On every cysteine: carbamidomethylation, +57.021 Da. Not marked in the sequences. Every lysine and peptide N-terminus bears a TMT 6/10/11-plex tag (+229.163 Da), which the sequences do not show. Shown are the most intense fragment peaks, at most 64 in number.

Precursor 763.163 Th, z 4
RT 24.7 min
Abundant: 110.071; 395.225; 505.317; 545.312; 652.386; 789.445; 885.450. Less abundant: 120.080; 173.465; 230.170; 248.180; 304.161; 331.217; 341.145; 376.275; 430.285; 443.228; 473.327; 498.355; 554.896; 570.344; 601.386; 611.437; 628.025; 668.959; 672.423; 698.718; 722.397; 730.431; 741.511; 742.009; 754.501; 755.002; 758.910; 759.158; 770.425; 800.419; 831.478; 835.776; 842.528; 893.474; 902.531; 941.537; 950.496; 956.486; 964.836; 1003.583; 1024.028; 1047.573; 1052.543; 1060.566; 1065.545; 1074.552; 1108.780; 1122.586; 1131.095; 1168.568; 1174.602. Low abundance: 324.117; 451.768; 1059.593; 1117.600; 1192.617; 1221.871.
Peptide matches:
  TVDPQDAPDKPYNFTIHFEK: very strong, 99%
Formula: C132[13C]12H216N29[15N]3O40; Theoretical neutral mass: 3048.6165 Da; Protein match: Argininosuccinate synthase (CTHT_0016030, G0S254); Protein positions: 235-254; Taxon: Chaetomium thermophilum; Residues whose order the peaks leave open: P4-Q5, P8-D9, K10-Y12
Peaks accounted for:
110.07: immonium H
120.08: immonium F
230.17: tag ion
331.22: b1
341.15: internal DPQ
376.28: y1
395.23: y4++
430.29: b2
451.77: y5++
505.32: y2
545.31: b3
570.34: internal PDK
628.03: y11+++
652.39: y3
698.72: y13+++
722.40: y14+++
758.91: prec-NH3++++
759.16: prec-NH3++++ isotope
770.43: b5
789.45: y4
835.78: y17+++
885.45: b6
893.47: b12++
902.53: y5
941.54: y11++
950.50: b13++
956.49: b7
1003.58: y6
1024.03: b14++
1047.57: y13++
1065.55: b15-H2O++
1074.55: b15++
1122.59: b16-NH3++
1131.10: b16++
1168.57: b9

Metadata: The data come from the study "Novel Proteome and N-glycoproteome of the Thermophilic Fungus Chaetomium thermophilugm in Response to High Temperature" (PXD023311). The sample is from Thermochaetoides thermophila. Recorded for this sample: strain: CGMCC 3.17990; material: mycelium; medium: CCM medium; time: 3 days growth; temperature: 30, 50 and 55 °C mixed in one TMT set; fraction: 12. Proteolysis: trypsin. The fragmentation method was HCD, and the measurements were made on Q Exactive Plus.